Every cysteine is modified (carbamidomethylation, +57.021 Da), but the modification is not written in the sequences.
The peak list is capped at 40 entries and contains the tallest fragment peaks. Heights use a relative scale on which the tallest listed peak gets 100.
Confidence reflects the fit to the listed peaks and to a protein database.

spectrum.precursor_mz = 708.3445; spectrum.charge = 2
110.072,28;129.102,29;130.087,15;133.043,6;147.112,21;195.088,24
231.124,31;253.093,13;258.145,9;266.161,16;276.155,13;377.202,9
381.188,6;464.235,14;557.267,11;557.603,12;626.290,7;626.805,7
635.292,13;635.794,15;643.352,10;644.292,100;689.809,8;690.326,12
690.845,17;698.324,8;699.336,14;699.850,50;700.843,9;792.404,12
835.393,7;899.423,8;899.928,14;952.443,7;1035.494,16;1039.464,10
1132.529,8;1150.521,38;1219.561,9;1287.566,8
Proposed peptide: KHDNETNLSTEK
How sure: 99%
Could also be: n/a
Modifications: none
Intensity explained: 60%
Source protein: Kinesin-like protein KIF1B (KIF1B, O60333)
Observed mass: 1414.674 Da
Peak identities: y1 = 147.112, y2 = 276.155, y3 = 377.202, y4 = 464.235, y7 = 792.404, y9 = 1035.494, y10 = 1150.521, y11 = 1287.566, y11^2+ = 644.292, b2 = 266.161, b3 = 381.188, b8 = 952.443, b11^2+ = 635.292, y1-H2O = 129.102, y1-NH3 = 130.087, y2-H2O = 258.145, precursor-H2O^2+ = 699.336, int HD = 253.093, H immonium = 110.072, b11^2+ 13C = 635.794

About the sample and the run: Sample: Homo sapiens. Sample conditions: material: cell line; strain: KURAMOCHI. Proteins were cut into peptides with trypsin. Fragmentation was done with HCD.